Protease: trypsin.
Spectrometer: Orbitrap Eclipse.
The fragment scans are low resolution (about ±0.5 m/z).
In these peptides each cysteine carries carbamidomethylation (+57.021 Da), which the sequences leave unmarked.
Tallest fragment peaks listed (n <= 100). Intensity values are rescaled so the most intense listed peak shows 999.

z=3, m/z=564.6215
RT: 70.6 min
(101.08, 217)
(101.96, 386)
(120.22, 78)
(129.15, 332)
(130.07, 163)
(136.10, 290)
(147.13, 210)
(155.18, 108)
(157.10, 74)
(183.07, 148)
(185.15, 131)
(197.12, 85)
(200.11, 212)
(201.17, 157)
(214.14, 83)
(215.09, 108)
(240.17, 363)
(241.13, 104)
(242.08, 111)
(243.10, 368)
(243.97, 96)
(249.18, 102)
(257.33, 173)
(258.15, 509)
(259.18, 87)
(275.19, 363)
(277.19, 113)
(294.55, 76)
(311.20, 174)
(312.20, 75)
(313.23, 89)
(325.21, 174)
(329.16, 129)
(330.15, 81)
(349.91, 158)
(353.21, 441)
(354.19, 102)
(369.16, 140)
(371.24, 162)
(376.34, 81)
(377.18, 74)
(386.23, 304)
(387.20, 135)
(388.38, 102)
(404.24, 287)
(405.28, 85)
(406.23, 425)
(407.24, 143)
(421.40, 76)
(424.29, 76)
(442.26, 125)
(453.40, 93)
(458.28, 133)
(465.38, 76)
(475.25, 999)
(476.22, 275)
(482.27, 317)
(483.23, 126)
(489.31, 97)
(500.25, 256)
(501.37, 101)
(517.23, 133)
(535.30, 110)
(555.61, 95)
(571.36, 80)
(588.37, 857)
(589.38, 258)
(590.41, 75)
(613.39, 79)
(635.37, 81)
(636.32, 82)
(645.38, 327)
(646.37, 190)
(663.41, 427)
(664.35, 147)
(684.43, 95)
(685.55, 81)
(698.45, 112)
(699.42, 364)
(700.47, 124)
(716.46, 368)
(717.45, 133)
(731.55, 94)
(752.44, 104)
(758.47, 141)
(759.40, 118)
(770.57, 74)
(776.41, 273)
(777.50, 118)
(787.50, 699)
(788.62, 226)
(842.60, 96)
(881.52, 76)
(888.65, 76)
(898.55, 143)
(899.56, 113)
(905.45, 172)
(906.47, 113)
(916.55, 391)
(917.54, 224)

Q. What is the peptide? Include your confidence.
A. EQLEYLEAQLAEQK
Conf.: high, 98%

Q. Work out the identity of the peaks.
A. {"475.25": "y4", "588.37": "y5", "787.50": "y7", "258.15": "b2", "353.21": "b3-H2O", "663.41": "b5", "916.55": "y8", "101.96": "a1", "716.46": "y6", "699.42": "y6-NH3", "240.17": "b2-H2O", "275.19": "y2", "129.15": "y1-H2O", "482.27": "b4-H2O", "136.10": "immonium Y", "404.24": "y3", "476.22": "y4 isotope", "776.41": "b6", "589.38": "y5 isotope", "500.25": "b4", "788.62": "y7 isotope", "917.54": "y8 isotope", "147.13": "y1", "905.45": "b7", "371.24": "b3", "664.35": "b5 isotope", "717.45": "y6 isotope", "458.28": "y4-NH3", "700.47": "y6-NH3 isotope", "777.50": "b6 isotope", "906.47": "b7 isotope", "698.45": "y6-H2O", "501.37": "b4 isotope", "453.40": "b7++", "405.28": "y3 isotope", "571.36": "y5-NH3"}

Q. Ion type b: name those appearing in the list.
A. b2, b3, b4, b5, b6 and b7.

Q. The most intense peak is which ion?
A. Identity of m/z 475.25: y4 - the last 4 residues (AEQK), charge 1+.